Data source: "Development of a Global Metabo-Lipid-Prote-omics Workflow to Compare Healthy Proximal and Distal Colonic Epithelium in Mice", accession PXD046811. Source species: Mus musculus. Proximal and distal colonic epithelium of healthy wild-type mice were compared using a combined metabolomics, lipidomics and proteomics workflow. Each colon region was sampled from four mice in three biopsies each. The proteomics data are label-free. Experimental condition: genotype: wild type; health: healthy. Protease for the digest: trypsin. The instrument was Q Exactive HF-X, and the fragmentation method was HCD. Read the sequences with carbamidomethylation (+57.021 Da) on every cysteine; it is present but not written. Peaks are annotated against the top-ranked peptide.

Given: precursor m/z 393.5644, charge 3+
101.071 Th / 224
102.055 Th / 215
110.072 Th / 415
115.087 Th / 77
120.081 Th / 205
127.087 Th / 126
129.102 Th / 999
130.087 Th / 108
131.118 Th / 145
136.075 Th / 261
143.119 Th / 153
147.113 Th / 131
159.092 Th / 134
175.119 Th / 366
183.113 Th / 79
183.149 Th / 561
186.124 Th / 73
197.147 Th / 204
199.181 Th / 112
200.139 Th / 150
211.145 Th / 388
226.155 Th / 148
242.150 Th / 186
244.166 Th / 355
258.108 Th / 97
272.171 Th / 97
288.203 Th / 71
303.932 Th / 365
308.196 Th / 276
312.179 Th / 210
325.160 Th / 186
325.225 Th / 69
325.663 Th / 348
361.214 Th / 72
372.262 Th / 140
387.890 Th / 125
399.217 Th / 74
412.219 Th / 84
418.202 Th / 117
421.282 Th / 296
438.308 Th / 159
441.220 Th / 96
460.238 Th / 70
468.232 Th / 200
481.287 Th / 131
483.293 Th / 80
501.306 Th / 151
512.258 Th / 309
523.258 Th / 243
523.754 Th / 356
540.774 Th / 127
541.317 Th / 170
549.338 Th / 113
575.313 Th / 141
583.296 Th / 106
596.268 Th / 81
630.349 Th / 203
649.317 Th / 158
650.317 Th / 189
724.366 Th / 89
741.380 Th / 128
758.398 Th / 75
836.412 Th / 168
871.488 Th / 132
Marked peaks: y1 = 147.113 | y2 = 244.166 | y3 = 372.262 | y4 = 501.306 | y5 = 630.349 | y6 = 758.398 | y7 = 871.488 | y9(2+) = 541.317 | y9(3+) = 361.214 | b3 = 308.196 | b4 = 421.282 | b5 = 549.338 | y1-H2O = 129.102 | y1-NH3 = 130.087 | y2-H2O = 226.155 | y4-H2O = 483.293 | y4-H2O(2+) = 242.150 | y6-NH3 = 741.380 | parent-NH3(3+) = 387.890 | Imm-Q = 101.071 | Imm-E = 102.055
Proposed sequence: PPIIQEEKPK - confident
Modified residues: none
Molecular formula: C54H91N13O16
Precursor mass error: +0.6 ppm
Intensity explained: 36%
Cleavages seen: 8 of 9
Protein match: Protein disulfide-isomerase A3 (Pdia3, P27773)
Position in protein: 487-496
Order taken from the database: P2-I3